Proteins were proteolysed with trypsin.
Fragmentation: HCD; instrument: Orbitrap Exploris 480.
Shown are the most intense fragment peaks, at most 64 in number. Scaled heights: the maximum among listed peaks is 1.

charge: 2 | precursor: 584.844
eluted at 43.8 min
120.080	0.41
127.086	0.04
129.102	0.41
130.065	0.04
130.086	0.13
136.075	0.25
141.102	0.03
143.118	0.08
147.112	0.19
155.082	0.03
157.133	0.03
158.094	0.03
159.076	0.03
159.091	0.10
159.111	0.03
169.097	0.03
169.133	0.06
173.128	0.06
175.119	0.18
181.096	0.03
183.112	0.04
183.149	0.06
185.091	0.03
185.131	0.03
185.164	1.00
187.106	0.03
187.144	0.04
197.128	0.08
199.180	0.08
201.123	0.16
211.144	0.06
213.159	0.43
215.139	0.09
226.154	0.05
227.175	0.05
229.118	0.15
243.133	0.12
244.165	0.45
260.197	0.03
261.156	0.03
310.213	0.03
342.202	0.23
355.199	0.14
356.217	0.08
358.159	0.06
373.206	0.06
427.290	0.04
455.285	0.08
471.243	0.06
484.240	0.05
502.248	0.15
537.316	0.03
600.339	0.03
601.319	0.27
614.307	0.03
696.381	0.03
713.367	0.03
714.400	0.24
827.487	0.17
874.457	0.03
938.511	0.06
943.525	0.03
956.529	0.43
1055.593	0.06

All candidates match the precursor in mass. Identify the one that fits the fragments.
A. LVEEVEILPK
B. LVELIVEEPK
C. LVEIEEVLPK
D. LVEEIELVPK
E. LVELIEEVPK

B fits best. The b and y ion matches total 8 for A, 12 for B, 10 for C, 9 for D and 10 for E.

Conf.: firm
Annotated peaks: {"y(1)+": 147.112, "y(2)+": 244.165, "y(3)+": 373.206, "y(4)+": 502.248, "y(5)+": 601.319, "y(6)+": 714.400, "y(7)+": 827.487, "y(8)+": 956.529, "y(9)+": 1055.593, "b(2)+": 213.159, "b(3)+": 342.202, "b(4)+": 455.285, "y(1)-H2O+": 129.102, "y(1)-NH3+": 130.086, "y(2)-H2O+": 226.154, "y(3)-H2O+": 355.199, "y(4)-H2O+": 484.240, "y(8)-H2O+": 938.511, "a(2)+": 185.164, "a(4)+": 427.290, "int LI-CO": 199.180, "int VE-CO": 201.123, "int EL-CO": 215.139, "int LI": 227.175, "int VE": 229.118, "int EL": 243.133, "int ELI": 356.217, "int VEE": 358.159, "int IVEE": 471.243}